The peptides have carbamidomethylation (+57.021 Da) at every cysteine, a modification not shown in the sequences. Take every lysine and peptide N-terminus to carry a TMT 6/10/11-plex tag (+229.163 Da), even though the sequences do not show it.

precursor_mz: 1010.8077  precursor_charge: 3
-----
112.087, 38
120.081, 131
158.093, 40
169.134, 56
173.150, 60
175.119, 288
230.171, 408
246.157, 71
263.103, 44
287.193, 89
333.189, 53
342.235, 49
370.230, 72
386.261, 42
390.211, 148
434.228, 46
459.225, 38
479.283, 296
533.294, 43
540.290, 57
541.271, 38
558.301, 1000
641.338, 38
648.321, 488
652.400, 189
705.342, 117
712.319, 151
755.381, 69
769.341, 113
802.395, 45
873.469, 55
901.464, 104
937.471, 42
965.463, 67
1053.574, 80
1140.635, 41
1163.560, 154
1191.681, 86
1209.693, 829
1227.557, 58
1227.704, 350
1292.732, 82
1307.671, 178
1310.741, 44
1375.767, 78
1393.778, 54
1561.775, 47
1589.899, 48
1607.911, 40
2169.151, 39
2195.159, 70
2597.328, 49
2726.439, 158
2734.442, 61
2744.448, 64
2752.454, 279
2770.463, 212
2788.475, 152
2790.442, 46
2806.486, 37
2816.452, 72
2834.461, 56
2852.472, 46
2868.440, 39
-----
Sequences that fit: {"GM[Oxidation]YDGPVFDLTT[Phospho]TPKGGT[Phospho]PAGSAR": 0.60, "GM[Oxidation]YDGPVFDLTTT[Phospho]PKGGT[Phospho]PAGSAR": 0.20, "GM[Oxidation]YDGPVFDLT[Phospho]TTPKGGT[Phospho]PAGSAR": 0.15}
From protein: Dihydropyrimidinase-related protein 3 (DPYSL3, Q14195); Protein positions: 497-520; Organism: Homo sapiens
Fragment ions, taking the likeliest candidate:
ion	m/z
y(1)	175.119
y(2)	246.157
y(3)	333.189
y(4)	390.211
y(6)	558.301
y(11)	1307.671
b(1)	287.193
b(2)	434.228
b(4)	712.319
b(5)	769.341
b(7)	965.463
b(9)	1227.557
y(1)-17	158.093
y(6)-18	540.290
y(6)-17	541.271
y(7)-98	641.338
y(9)-98	755.381
y(11)-98	1209.693
y(12)-98	1310.741
b(2)-64	370.230
b(3)-64	533.294
b(4)-64	648.321
b(5)-64	705.342
b(6)-64	802.395
b(7)-64	901.464
b(9)-64	1163.560
a(7)	937.471
internal-FD	263.103
internal-PVFD	459.225
immonium R-17	112.087
immonium F	120.081
tag ion	230.171

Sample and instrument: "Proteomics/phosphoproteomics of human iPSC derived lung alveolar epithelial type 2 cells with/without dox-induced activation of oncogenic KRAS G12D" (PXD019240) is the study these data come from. The sample comes from Homo sapiens. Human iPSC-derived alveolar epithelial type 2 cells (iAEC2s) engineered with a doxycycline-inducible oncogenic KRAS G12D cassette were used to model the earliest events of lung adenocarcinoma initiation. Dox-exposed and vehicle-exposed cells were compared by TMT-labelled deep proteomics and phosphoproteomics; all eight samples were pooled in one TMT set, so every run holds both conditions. Sample details: strain: iPSC line with NKX2-1 GFP and SFTPC tdTomato reporters; material: iPSC-derived alveolar epithelial type 2 cells; genotype: doxycycline-inducible KRAS G12D in AAVS1; extract: phosphopeptide enrichment; tmt mix: doxycycline vs vehicle. The peptides come from proteins digested with trypsin. These spectra were measured on Q Exactive HF-X. The software merged each recognised isotope cluster into one peak at charge 1.